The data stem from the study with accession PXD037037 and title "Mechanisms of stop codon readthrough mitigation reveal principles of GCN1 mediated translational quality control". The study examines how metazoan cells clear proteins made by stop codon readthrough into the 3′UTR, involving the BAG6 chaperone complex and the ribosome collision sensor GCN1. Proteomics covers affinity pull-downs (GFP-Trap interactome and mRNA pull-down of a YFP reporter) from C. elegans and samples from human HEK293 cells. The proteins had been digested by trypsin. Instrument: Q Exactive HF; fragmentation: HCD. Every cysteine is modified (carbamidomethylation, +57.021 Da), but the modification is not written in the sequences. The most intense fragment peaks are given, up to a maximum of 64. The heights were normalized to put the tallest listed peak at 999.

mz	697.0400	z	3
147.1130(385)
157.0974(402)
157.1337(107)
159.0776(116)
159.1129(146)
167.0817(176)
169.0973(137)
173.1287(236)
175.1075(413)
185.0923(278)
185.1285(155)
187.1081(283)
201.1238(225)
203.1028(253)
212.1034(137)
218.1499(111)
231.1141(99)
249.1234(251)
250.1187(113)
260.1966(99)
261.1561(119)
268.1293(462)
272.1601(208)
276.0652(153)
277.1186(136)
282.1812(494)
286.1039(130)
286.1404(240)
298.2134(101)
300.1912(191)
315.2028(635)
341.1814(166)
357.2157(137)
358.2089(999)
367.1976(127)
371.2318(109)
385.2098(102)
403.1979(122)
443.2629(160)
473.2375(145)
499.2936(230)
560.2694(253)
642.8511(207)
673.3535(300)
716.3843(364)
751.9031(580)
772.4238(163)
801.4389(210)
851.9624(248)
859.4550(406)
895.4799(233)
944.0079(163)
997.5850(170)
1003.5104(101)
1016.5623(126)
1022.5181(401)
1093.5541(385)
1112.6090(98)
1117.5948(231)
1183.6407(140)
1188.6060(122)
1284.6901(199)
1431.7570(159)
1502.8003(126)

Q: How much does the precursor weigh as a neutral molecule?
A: That works out to 2088.098 Da: (m/z − 1.00728) × 3.

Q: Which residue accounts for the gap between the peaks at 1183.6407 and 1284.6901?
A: The distance between the peaks is 101.0494, which fits the residue mass of threonine (T), 101.0477.

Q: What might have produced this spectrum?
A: TTPSTVAFTADGERLVGAPAK
Confidence: almost certain

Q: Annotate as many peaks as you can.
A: y1 = 147.11, y2 = 218.15, y3 = 315.20, y5 = 443.26, y10 = 997.59, y10^2 = 499.29, y11 = 1112.61, y12 = 1183.64, y13 = 1284.69, y13^2 = 642.85, y14 = 1431.76, y14^2 = 716.38, y15 = 1502.80, y15^2 = 751.90, y16^2 = 801.44, y17^2 = 851.96, y18^2 = 895.48, y19^2 = 944.01, b2 = 203.10, y2-NH3 = 201.12, b2-H2O = 185.09, a2 = 175.11, a3 = 272.16, TPS-H2O internal = 268.13, TPS internal = 286.14, PSTV internal = 385.21

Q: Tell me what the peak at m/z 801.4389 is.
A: That's y16^2 at m/z 801.4389, in other words the last 16 residues (VAFTADGERLVGAPAK), charge 2+.

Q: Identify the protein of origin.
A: Heat shock protein hsp-6 (hsp-6, P11141, Caenorhabditis elegans), residues 64 to 84.

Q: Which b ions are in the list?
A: b2.